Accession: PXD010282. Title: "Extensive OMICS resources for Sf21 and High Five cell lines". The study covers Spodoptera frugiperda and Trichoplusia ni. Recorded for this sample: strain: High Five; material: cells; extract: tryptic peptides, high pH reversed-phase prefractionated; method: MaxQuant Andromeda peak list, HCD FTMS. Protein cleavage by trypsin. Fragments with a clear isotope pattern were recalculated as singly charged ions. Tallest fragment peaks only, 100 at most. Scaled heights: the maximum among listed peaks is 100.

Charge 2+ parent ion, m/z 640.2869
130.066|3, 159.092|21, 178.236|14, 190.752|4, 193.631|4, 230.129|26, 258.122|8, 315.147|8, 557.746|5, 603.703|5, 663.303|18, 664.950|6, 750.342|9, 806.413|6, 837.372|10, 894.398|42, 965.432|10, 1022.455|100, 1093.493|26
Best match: WAGAGSSGSGTGER
Match confidence: high
Theoretical neutral mass: 1278.5589 Da; Precursor mass error: +0.3 ppm; Share of listed intensity explained: 86%; Cleavages seen: 7 of 13; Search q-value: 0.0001; Stretches of unproven order: G8-R14
Fragment matches: imm. W = 159.092, a2 = 230.129, b2 = 258.122, b3 = 315.147, y7 = 663.303, y8 = 750.342, y9 = 837.372, y10 = 894.398, y11 = 965.432, y12 = 1022.455, y13 = 1093.493